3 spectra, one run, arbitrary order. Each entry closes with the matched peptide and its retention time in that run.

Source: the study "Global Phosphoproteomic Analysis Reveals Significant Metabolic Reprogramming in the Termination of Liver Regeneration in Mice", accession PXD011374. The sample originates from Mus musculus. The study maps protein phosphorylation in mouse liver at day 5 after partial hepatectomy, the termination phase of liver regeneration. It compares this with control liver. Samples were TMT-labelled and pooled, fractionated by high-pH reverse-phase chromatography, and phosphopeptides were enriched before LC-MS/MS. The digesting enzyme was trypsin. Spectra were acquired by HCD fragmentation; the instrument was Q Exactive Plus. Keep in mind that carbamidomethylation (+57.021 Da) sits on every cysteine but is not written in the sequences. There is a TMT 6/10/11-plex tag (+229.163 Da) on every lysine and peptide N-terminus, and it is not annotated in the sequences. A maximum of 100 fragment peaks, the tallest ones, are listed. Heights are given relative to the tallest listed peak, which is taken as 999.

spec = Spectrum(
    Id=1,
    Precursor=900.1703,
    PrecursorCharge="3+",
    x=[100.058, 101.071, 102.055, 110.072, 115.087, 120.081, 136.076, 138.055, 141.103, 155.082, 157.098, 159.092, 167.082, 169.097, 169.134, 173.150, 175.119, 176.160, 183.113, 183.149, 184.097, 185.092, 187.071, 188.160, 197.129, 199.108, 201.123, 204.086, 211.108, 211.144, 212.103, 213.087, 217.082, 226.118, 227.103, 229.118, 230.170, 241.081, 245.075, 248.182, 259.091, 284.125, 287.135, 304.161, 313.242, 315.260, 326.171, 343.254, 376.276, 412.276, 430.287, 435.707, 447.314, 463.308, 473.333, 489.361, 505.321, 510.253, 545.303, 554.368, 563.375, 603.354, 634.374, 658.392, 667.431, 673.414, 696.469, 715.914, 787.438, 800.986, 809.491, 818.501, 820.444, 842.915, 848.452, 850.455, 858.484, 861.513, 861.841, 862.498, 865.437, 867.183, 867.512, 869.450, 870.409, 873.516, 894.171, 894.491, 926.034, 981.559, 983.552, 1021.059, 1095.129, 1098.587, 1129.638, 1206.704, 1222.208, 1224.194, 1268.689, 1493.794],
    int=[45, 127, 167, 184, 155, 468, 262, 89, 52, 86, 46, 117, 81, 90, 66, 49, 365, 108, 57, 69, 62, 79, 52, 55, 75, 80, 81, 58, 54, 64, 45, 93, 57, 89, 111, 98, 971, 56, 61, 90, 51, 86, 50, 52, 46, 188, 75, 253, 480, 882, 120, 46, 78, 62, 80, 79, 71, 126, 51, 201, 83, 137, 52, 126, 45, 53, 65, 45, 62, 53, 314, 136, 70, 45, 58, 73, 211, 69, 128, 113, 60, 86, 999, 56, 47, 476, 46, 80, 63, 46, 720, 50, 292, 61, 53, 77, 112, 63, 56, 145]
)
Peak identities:
* 101.071 = Q immonium
* 102.055 = E immonium
* 169.134 = internal-PV-28
* 175.119 = y1
* 183.149 = internal-PI-28
* 185.092 = internal-DP-28
* 197.129 = internal-PV
* 201.123 = internal-LD-28
* 211.144 = internal-PI
* 213.087 = internal-DP
* 226.118 = internal-PQ
* 229.118 = internal-LD
* 230.170 = whole tag
* 287.135 = y2-17
* 304.161 = y2
* 315.260 = a1
* 326.171 = internal-LDP
* 343.254 = b1
* 412.276 = b2-98
* 510.253 = b2
* 545.303 = y4
* 554.368 = b6-98^2
* 603.354 = b6^2
* 658.392 = y5
* 715.914 = b8^2
* 787.438 = y6
* 809.491 = b11-98^2
* 848.452 = b5
* 858.484 = b11^2
* 867.512 = precursor-98^3
* 894.171 = precursor-18^3
* 894.491 = precursor-17^3
* 926.034 = y14^2
* 981.559 = y15-17^2
* 983.552 = y8
* 1021.059 = b14^2
* 1095.129 = y17^2
* 1098.587 = y9
* 1129.638 = y18-98^2
* 1268.689 = y11
* 1493.794 = y13
First choice: IS(ph)PIQKPQGLDPVEILQER (confidence 99%)
Elution time: 53.7 minutes

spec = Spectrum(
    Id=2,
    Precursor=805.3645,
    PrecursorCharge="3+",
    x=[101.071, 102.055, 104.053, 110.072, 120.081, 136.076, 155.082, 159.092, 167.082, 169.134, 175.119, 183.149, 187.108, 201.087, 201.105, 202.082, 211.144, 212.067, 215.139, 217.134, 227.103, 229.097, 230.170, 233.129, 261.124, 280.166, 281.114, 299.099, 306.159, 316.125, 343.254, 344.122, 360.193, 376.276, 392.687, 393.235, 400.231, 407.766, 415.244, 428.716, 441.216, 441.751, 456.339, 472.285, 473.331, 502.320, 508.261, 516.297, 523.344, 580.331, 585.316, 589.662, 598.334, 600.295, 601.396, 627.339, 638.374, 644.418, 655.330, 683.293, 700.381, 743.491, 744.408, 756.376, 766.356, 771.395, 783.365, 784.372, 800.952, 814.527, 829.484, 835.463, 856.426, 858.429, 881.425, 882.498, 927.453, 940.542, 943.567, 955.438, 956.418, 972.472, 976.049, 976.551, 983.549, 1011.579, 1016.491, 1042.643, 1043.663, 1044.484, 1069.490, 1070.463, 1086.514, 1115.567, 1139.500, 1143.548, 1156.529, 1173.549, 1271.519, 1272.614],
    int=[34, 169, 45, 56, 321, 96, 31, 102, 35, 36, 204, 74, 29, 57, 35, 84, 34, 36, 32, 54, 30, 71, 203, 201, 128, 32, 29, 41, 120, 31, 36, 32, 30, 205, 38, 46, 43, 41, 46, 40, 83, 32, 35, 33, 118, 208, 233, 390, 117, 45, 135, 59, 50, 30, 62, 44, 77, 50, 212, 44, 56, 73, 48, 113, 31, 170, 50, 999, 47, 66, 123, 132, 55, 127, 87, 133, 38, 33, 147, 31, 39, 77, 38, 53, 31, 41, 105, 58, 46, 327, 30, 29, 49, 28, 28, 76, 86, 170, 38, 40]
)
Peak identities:
* 102.055 = E immonium
* 104.053 = M immonium
* 120.081 = F immonium
* 136.076 = Y immonium
* 159.092 = W immonium
* 175.119 = y1
* 183.149 = internal-PI-28
* 187.108 = internal-VS
* 202.082 = internal-SN
* 211.144 = internal-PI
* 227.103 = internal-EP
* 230.170 = whole tag
* 233.129 = internal-PY-28
* 261.124 = internal-PY
* 306.159 = y2
* 316.125 = internal-SNN
* 360.193 = internal-PYV
* 393.235 = b1
* 508.261 = b2
* 516.297 = y4
* 585.316 = y5-98
* 627.339 = a3
* 655.330 = b3
* 683.293 = y5
* 756.376 = a4
* 766.356 = b4-18
* 771.395 = y6-98
* 784.372 = b4
* 858.429 = y7-98
* 881.425 = b5
* 972.472 = y8-98
* 1016.491 = a6
* 1044.484 = b6
* 1086.514 = y9-98
* 1115.567 = a7
* 1143.548 = b7
* 1173.549 = y10-98
* 1271.519 = y10
* 1272.614 = y11-98
First choice: YDFEPYVSNNSWS(ph)PIMR (confidence 99%)
Elution time: 56.4 minutes

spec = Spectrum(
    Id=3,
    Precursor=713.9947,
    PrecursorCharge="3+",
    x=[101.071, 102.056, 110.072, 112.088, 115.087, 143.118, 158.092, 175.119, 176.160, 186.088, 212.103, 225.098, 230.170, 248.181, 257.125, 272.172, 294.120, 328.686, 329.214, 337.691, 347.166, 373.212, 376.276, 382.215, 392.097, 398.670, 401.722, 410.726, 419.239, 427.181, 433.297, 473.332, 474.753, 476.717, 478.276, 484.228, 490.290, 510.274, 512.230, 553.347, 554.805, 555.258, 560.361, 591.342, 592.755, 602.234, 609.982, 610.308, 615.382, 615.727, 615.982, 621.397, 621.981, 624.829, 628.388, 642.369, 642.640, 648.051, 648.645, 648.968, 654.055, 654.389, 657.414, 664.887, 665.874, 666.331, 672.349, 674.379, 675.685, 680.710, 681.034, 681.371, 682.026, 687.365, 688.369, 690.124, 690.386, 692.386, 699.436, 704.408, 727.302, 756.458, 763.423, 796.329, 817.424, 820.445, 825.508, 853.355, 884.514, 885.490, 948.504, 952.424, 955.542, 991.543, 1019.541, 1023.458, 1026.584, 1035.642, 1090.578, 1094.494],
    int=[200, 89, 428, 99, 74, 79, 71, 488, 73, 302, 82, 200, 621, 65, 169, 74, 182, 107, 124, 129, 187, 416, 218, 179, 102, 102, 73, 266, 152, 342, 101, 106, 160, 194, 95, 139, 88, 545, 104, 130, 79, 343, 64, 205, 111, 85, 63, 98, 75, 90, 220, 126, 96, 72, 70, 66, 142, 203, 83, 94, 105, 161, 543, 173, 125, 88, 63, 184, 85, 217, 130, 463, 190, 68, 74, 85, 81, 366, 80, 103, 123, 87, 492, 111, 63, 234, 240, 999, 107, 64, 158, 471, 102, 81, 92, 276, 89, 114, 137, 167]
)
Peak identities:
* 101.071 = Q immonium
* 110.072 = H immonium
* 112.088 = R-17 immonium
* 158.092 = y1-17
* 175.119 = y1
* 230.170 = whole tag
* 257.125 = internal-AGQ
* 347.166 = y3
* 398.670 = y8-98^2
* 427.181 = y9-98^2
* 476.717 = y10-98^2
* 484.228 = y4
* 490.290 = b2
* 512.230 = y11-98^2
* 555.258 = y5
* 591.342 = b3
* 628.388 = b4-64
* 674.379 = b4-18
* 692.386 = b4
* 763.423 = b5
* 796.329 = y8-98
* 820.445 = b6
* 853.355 = y9-98
* 948.504 = b7
* 952.424 = y10-98
* 955.542 = b8-64
* 991.543 = a8
* 1019.541 = b8
* 1023.458 = y11-98
* 1026.584 = b9-64
* 1090.578 = b9
* 1094.494 = y12-98
First choice: M(ox)LTTAGQAAVGS(ph)GDAHGDR (confidence 99%)
Elution time: 32.9 minutes